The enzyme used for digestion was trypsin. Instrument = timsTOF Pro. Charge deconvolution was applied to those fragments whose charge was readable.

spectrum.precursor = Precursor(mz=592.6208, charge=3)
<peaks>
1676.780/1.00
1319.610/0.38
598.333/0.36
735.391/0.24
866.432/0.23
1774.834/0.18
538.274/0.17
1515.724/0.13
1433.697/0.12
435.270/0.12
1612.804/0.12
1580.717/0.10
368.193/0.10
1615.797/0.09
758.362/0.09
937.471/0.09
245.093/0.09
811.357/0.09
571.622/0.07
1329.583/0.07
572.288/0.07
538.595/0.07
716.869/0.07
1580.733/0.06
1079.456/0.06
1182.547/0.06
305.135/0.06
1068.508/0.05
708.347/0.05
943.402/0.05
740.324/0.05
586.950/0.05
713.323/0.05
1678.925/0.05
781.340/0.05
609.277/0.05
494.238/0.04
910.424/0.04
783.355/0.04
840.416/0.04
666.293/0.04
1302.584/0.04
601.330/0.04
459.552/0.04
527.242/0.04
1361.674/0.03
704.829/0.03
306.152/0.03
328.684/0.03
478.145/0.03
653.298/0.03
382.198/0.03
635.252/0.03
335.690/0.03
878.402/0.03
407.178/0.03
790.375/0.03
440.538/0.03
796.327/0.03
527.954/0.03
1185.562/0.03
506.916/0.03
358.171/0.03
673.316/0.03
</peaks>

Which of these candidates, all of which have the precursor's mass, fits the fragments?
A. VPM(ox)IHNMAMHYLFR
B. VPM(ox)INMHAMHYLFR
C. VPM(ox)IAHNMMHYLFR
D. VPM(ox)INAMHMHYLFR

VPM(ox)IHNMAMHYLFR, labeled A. Match counts for b and y ions: 12 for A, 10 for B, 9 for C and 9 for D.

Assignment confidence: 99%
Fragment annotation: y13+ = 1676.780; y10+ = 1319.610; y4+ = 598.333; y5+ = 735.391; y6+ = 866.432; y12-CH4SO+ = 1515.724; y3+ = 435.270; y7+ = 937.471; internal-PM(ox) = 245.093; y9+ = 1182.547; y8+ = 1068.508; b6+ = 708.347; internal-PM(ox)IHNM = 740.324; p-NH3+++ = 586.950; internal-PM(ox)IHN = 609.277; b8+ = 910.424; y10-NH3+ = 1302.584; y12++ = 790.375